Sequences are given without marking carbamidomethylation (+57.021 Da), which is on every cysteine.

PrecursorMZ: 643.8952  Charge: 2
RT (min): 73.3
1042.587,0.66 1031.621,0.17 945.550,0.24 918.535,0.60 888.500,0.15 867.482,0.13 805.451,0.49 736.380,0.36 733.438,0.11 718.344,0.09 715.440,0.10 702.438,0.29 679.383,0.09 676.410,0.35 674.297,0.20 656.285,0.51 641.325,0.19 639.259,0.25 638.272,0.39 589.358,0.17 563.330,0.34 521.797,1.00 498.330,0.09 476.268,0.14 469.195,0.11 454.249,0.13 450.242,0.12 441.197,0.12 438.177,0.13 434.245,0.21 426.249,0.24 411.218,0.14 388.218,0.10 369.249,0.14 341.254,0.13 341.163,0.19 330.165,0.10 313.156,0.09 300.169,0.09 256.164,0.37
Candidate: ALALLEILQFR, probability 0.99
Formula: C61H103N15O15 | Calculated mass: 1285.7758 Da | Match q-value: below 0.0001 | Stretches of unproven order: A1-A3, Q9-R11
Peak annotations:
ion	m/z
b(3)	256.164
a(4)	341.254
b(4)	369.249
y(3)	450.242
y(4)	563.330
y(5)	676.410
y(6)	805.451
y(7)	918.535
y(8)	1031.621
Probably mixed in: QEDLTSPLPGWIIESLK, 3+, precursor 642.68. Ions: y(4) 476.268, b(6) 674.297, y(6) 702.438, y(9) 1042.587

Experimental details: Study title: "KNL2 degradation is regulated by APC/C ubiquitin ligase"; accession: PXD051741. The sample under study is from Arabidopsis thaliana. Experimental condition: extract: IgG bead affinity purification, in-gel tryptic digest. Proteolysis was carried out with trypsin. The mass spectrometer used for acquisition was maXis.